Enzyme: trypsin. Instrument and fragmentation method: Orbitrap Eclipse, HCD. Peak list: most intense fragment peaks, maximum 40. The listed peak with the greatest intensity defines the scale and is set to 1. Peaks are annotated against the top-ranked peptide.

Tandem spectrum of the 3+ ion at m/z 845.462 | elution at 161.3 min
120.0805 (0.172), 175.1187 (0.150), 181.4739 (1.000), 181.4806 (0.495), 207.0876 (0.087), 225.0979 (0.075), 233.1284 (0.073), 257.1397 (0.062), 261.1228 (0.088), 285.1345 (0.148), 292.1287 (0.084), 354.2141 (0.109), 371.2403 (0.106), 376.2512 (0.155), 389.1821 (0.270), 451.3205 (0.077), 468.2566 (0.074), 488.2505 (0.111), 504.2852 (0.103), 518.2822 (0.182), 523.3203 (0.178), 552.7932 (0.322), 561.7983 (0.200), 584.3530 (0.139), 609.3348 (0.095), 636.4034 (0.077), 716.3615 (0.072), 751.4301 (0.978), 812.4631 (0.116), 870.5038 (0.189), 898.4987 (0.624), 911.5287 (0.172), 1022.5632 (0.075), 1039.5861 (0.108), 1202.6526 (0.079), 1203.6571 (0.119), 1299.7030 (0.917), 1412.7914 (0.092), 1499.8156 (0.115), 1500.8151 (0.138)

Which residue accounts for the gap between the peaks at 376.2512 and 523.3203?
The match is phenylalanine (F): gap 147.0691, residue mass 147.0684.

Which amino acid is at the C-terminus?
Arginine, symbol R.

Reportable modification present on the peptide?
Yes, namely a TMTpro tag on the N-terminus.

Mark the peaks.
y1 +R = 175.1187 | y3 +PV = 371.2403 | y5 +VN = 584.3530 | y7 +VE = 812.4631 | y8 +V = 911.5287 | y9 +Q = 1039.5861 | y10 +Y = 1202.6526 | y11 +P = 1299.7030 | y12 +L = 1412.7914 | y13 +S = 1499.8156 | b1 +(+304.21)-A = 376.2512 | b2 +F = 523.3203 | b3 +L = 636.4034 | b4 +D = 751.4301 | b5 +F = 898.4987 | b6++ +H = 518.2822 | b7++ +S = 561.7983 | y3-NH3 = 354.2141 | y4-NH3 = 468.2566 | y9-NH3 = 1022.5632 | b7-H2O++ = 552.7932 | b8-H2O++ = 609.3348 | a5 = 870.5038 | int(HS-H2O) = 207.0876 | int(HS) = 225.0979 | int(PY-CO) = 233.1284 | int(FH-CO) = 257.1397 | int(PY) = 261.1228 | int(FH) = 285.1345 | int(YQ) = 292.1287 | int(PYQ) = 389.1821 | int(PYQV) = 488.2505 | int(PYQVVE) = 716.3615 | immonium F = 120.0805 | y13 13C = 1500.8151

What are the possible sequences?
(+304.21)-AFLDFHSLPYQVVEVNPVR
Reliability: very high